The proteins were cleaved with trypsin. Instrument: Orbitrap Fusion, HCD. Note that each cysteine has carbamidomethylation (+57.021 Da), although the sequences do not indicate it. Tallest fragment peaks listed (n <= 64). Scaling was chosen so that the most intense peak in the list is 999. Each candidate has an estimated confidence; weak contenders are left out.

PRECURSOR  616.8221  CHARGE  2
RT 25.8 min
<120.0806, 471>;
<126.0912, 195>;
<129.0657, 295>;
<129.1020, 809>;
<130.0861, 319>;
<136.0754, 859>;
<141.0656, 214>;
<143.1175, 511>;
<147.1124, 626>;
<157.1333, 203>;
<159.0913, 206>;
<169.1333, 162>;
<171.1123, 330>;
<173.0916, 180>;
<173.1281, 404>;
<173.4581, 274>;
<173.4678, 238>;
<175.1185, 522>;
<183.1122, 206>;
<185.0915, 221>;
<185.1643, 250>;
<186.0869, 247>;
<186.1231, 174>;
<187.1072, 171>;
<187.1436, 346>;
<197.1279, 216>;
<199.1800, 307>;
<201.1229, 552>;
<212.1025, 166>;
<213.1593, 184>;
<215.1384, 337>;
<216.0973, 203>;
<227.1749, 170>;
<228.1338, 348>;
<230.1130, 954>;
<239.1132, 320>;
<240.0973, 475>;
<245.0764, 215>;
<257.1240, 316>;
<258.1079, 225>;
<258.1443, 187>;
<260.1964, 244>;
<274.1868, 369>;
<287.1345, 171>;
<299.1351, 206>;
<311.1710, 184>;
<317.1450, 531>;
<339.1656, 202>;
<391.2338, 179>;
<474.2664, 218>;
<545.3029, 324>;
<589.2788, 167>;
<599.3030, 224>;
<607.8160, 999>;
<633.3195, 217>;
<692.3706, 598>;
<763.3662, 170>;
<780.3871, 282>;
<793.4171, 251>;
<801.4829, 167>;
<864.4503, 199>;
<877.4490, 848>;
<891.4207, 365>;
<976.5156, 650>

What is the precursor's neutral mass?
1231.630 Da = 2 × (m/z − 1.00728).

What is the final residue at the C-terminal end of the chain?
The residue is arginine (R).

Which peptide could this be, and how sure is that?
QQVGQFAAEVR
Assignment confidence: near certain, 99%

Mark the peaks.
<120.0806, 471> [immonium F];
<126.0912, 195> [?];
<129.0657, 295> [?];
<129.1020, 809> [?];
<130.0861, 319> [?];
<136.0754, 859> [?];
<141.0656, 214> [?];
<143.1175, 511> [?];
<147.1124, 626> [?];
<157.1333, 203> [?];
<159.0913, 206> [?];
<169.1333, 162> [?];
<171.1123, 330> [?];
<173.0916, 180> [?];
<173.1281, 404> [?];
<173.4581, 274> [?];
<173.4678, 238> [?];
<175.1185, 522> [y1];
<183.1122, 206> [?];
<185.0915, 221> [?];
<185.1643, 250> [?];
<186.0869, 247> [?];
<186.1231, 174> [?];
<187.1072, 171> [?];
<187.1436, 346> [?];
<197.1279, 216> [?];
<199.1800, 307> [?];
<201.1229, 552> [?];
<212.1025, 166> [?];
<213.1593, 184> [?];
<215.1384, 337> [?];
<216.0973, 203> [?];
<227.1749, 170> [?];
<228.1338, 348> [?];
<230.1130, 954> [?];
<239.1132, 320> [b2-H2O];
<240.0973, 475> [b2-NH3];
<245.0764, 215> [?];
<257.1240, 316> [b2];
<258.1079, 225> [?];
<258.1443, 187> [?];
<260.1964, 244> [?];
<274.1868, 369> [y2];
<287.1345, 171> [?];
<299.1351, 206> [?];
<311.1710, 184> [?];
<317.1450, 531> [?];
<339.1656, 202> [b3-NH3];
<391.2338, 179> [?];
<474.2664, 218> [y4];
<545.3029, 324> [y5];
<589.2788, 167> [?];
<599.3030, 224> [?];
<607.8160, 999> [parent-H2O 2+];
<633.3195, 217> [?];
<692.3706, 598> [y6];
<763.3662, 170> [?];
<780.3871, 282> [?];
<793.4171, 251> [?];
<801.4829, 167> [?];
<864.4503, 199> [?];
<877.4490, 848> [y8];
<891.4207, 365> [?];
<976.5156, 650> [y9]

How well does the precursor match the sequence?
Error in ppm: -1.0 (calculated m/z 616.8227).

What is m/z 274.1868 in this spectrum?
The m/z 274.1868 peak is y2, meaning the last 2 residues (VR), charge 1+.

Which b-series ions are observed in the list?
b2.